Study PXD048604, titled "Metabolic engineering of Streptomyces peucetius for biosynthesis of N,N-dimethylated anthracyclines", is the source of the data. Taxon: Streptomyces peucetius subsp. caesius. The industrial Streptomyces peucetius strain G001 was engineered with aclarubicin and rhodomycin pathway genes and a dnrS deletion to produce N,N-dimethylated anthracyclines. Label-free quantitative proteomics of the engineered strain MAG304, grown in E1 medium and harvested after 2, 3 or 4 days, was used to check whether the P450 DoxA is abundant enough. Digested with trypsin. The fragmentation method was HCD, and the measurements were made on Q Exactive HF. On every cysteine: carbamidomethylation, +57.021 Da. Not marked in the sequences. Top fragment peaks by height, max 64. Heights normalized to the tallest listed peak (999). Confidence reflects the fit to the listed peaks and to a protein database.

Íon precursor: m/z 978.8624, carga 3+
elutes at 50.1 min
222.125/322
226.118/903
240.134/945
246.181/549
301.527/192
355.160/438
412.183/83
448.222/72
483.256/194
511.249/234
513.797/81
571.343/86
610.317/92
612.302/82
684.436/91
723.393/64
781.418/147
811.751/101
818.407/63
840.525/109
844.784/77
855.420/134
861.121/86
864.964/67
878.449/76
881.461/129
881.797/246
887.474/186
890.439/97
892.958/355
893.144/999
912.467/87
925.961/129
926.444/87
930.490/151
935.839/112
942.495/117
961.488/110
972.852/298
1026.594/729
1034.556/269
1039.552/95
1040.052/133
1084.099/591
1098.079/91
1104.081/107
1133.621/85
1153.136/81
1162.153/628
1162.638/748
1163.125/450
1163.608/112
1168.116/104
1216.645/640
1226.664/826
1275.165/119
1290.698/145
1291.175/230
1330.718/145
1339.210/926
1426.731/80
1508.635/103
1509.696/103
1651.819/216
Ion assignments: 246.18 y(2), 571.34 y(5), 684.44 y(6), 840.53 y(7), 1026.59 y(9), 513.80 y(9)(2+), 892.96 y(16)(2+), 942.50 y(17)(2+), 1034.56 y(19)(2+), 1084.10 y(20)(2+), 1133.62 y(21)(2+), 1162.15 y(22)(2+), 1226.66 y(23)(2+), 1290.70 y(24)(2+), 1339.21 y(25)(2+), 893.14 y(25)(3+), 483.26 b(4), 612.30 b(5), 1153.14 y(22)-H2O(2+), 1330.72 y(25)-NH3(2+), 240.13 b(2)-H2O, 972.85 p-H2O(3+), 226.12 internal PQ, 355.16 internal PQE, 412.18 internal PQEG, 511.25 internal PQEGV, 610.32 internal PQEGVV
Possible identities:
1. EKPQEGVVLAVGPGRFEN[Deamidated]GERLPLDVK, 95%
Share of listed intensity explained: 62%
Bonds covered: 14 of 26
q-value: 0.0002
Observed mass: 2933.565 Da